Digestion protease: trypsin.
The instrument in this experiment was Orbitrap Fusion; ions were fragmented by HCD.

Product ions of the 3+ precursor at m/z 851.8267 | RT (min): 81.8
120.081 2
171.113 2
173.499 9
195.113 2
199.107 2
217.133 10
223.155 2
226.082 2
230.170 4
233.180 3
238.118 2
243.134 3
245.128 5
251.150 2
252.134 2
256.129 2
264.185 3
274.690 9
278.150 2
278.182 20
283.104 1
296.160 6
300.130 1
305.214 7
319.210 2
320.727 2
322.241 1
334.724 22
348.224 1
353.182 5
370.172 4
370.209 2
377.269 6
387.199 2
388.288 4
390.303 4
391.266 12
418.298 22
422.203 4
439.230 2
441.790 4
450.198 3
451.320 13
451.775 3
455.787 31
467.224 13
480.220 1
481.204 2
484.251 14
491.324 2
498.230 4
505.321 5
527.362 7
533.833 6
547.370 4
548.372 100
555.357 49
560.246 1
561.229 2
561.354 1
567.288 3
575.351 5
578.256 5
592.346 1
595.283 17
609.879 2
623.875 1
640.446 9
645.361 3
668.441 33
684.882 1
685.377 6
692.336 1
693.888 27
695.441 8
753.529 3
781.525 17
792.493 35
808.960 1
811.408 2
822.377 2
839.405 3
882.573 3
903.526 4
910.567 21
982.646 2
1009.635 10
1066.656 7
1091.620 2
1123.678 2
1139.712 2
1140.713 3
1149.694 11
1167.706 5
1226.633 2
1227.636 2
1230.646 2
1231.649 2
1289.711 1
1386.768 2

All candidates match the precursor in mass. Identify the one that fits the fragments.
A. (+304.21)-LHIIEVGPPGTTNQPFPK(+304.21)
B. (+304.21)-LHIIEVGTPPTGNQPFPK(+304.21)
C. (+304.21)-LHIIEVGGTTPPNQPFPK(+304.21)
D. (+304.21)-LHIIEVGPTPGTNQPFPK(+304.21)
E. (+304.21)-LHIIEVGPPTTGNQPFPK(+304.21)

Candidate B. b and y ion matches: 19 for A, 25 for B, 20 for C, 21 for D and 20 for E.

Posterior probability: 0.99
Fragment assignments:
y_2: 548.372
b_2: 555.357
y_4: 792.493
b_3: 668.441
b_5^2: 455.787
y_10^2: 693.888
b_3^2: 334.724
b_1: 418.298
b_5: 910.567
b_2^2: 278.182
int PPTGNQ: 595.283
b_4: 781.525
int PPTGN: 467.224
y_1: 451.320
b_4^2: 391.266
b_8-H2O: 1149.694
b_6: 1009.635
int PF-CO: 217.133
a_3: 640.446
y_2^2: 274.690
y_3: 695.441
b_7: 1066.656
a_2: 527.362
intact tag: 305.214
b_7^2: 533.833
y_10-NH3^2: 685.377
int TPP: 296.160
b_6^2: 505.321
int PF: 245.128
int GTPP: 353.182
b_8-H2O^2: 575.351
b_8: 1167.706
a_1: 390.303
int PTGN: 370.172
int PTGNQ: 498.230
y_5-NH3: 903.526
a_8+i: 1140.713
a_5: 882.573
y_9^2: 645.361
int IE: 243.134
a_4: 753.529
int TP: 199.107
int GTP-H2O: 238.118
int HI: 251.150
a_8: 1139.712
int TPP-H2O: 278.150
y_10: 1386.768
int GTP: 256.129
int PP: 195.113
F immonium: 120.081
int TP-CO: 171.113
int HI-CO: 223.155
y_7: 1091.620
y_9: 1289.711
y_3^2: 348.224
y_10-H2O^2: 684.882
int GNQ: 300.130
b_9-H2O^2: 623.875